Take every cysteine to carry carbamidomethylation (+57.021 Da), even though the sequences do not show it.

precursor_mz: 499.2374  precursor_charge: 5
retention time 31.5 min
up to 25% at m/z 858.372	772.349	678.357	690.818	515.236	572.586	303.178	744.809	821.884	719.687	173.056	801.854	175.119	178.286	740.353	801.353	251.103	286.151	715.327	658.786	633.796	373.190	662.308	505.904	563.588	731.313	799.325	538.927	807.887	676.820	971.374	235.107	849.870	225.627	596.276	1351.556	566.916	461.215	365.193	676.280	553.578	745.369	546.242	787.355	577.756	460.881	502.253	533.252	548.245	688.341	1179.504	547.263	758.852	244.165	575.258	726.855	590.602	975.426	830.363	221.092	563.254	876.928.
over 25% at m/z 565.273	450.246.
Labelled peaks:
ion	m/z
y1 +R	175.119
y2 +Q	303.178
y3 +F	450.246
y3++	225.627
y4 +D	565.273
y5 +L	678.357
y19+++	719.687
b2 +GD	173.056
b9	971.374
b13	1351.556
b13++	676.280
b14++ +H	744.809
b15++ +L	801.353
b16++ +N	858.372
b16+++	572.586
y2-NH3	286.151
y4-H2O	547.263
y4-NH3	548.245
int(YG)	221.092
int(HLN)	365.193
int(HHLN)	502.253
b15++ isotope	801.854
Proposed peptide: GDYGGYKDDSGVHHLNVLDFQR (prob. 99%)
Molecular formula: C109H158N32O36
Explained intensity: 60%
Observed mass: 2491.151 Da
Residues the ladder does not order: G1-D2, G4-D9, S10-H13

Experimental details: The sample is from Escherichia coli. The study develops and validates false-discovery-rate estimation for protein-protein interactions identified by crosslinking mass spectrometry in E. coli. In this dataset, complexes affinity-purified from E. coli K12 strains with endogenously SPA-tagged RpoB, NusG or YacL were crosslinked with the photoactivatable crosslinker sulfo-SDA. Crosslinked peptides were separated by size exclusion and acquired per fraction in duplicate injections to map the binding site of YacL on RNA polymerase. Sample details: run type: fraction series; strain: K12; material: affinity pull-down eluate from cell lysate; genotype: SPA-tagged yacL; treatment: anti-FLAG pull-down, bait YacL; extract: sulfo-SDA crosslinked tryptic peptides, peptide size exclusion fraction; fraction: SEC fraction 08. Protein digestion was performed with trypsin. The spectra were recorded on Orbitrap Fusion Lumos.